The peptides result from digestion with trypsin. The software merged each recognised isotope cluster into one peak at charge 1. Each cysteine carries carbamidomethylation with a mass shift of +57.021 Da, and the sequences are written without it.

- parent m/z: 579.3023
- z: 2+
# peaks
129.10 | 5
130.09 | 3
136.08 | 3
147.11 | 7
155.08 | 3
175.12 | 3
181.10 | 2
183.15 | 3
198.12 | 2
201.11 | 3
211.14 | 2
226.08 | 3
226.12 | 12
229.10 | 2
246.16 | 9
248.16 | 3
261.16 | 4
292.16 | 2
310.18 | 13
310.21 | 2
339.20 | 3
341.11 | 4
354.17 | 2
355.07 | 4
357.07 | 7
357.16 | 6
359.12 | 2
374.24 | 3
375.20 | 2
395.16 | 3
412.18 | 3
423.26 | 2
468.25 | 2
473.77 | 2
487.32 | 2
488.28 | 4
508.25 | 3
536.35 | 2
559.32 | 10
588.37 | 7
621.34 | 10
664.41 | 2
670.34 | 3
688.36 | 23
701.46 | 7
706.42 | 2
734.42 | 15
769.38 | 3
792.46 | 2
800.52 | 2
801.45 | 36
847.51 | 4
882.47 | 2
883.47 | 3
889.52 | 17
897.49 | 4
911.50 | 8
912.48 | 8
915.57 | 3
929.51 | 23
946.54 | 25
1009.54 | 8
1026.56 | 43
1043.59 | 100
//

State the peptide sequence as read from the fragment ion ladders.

Since the precursor at m/z 579.3023 has charge 2+, its neutral mass is 1156.590 Da.

y-ion series, C-terminus onward, starting at 19.018 (water plus a proton):
y1 175.12: +156.10 = R
y2 246.16: +71.04 = A
y3 375.20: +129.04 = E
y4 488.28: +113.08 = L/I
y5 559.32: +71.04 = A
y6 688.36: +129.04 = E
y7 801.45: +113.09 = L/I
y8 929.51: +128.06 = Q
y9 1026.56: +97.05 = P
Delta (MH+ - last y): 131.04 = M

Start at 1.007 (a proton) and follow the b series from the N-terminus:
b2 229.10: +228.09 = a gap that may be D + L/I, or E + V, or M + P, or N + N (this step gives no order)
b3 357.16: +128.06 = Q

Matched peptide: MPQLEALEAR. Calculated mass: 1156.591 Da. Caveat: nothing in these steps tells L from I.

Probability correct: 99%
Fragment annotation: 175.12 y1, 246.16 y2, 375.20 y3, 488.28 y4, 559.32 y5, 688.36 y6, 801.45 y7, 929.51 y8, 1026.56 y9, 229.10 b2, 357.16 b3, 911.50 y8-18, 912.48 y8-17, 1009.54 y9-17, 201.11 a2, 339.20 PQL internal, 468.25 PQLE internal